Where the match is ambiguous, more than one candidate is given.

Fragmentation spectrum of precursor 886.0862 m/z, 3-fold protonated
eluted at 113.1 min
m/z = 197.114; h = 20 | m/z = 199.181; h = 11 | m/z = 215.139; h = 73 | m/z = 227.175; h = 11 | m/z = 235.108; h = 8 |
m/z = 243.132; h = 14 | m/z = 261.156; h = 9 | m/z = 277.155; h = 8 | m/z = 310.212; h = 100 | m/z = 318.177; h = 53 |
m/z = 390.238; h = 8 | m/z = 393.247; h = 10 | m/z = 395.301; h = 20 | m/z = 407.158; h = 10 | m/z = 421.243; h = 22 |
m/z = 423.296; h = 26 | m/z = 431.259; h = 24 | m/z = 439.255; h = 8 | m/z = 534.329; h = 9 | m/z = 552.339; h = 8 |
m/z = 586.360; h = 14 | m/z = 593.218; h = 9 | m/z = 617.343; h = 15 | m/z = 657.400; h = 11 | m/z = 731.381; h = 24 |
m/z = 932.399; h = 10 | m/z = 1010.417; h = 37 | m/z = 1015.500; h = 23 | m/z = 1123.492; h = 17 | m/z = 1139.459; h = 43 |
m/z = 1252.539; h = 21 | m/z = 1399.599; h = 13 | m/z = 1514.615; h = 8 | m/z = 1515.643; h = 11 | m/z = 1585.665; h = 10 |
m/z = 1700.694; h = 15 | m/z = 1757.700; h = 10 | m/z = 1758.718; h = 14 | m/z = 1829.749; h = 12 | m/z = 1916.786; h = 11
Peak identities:
| m/z | ion |
|---|---|
| 310.21 | int IPV |
| 215.14 | a2 |
| 318.18 | y3 |
| 1139.46 | y7 |
| 423.30 | int IPVL |
| 731.38 | y6 |
| 431.26 | y4 |
| 421.24 | b4-H2O |
| 1252.54 | y8 |
| 617.34 | y5 |
| 1700.69 | y12 |
| 1758.72 | y13 M+1 |
| 243.13 | b2 |
| 586.36 | int PVLIY |
| 1399.60 | y9 |
| 227.18 | int LI |
| 199.18 | int LI-CO |
| 1585.67 | y11 |
| 1757.70 | y13 |
| 534.33 | b5-H2O |
| 261.16 | y2 |
| 235.11 | int YA |
| 277.16 | int IY |
| 390.24 | int LIY |
| 552.34 | b5 |
| 439.26 | b4 |
| 1514.62 | y10 |
Match: EIPVLIYAGDADFIC[Glutathione]NWLGNK
How sure: probable
Modified residues: glutathionylation on C15; Monoisotopic mass: 2655.2349 Da; Intensity explained: 74%; Bonds covered: 15 of 20; Source protein: Carboxypeptidase (SMACR_01911, A0A8S8ZX07); Protein positions: 459-479; Order not shown by the fragments: E1-I2, P3-V4, I6-A8, N20-K21

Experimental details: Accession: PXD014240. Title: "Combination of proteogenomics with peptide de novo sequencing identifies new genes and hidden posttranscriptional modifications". The sample was sourced from Sordaria macrospora. Proteins were cut into peptides with trypsin.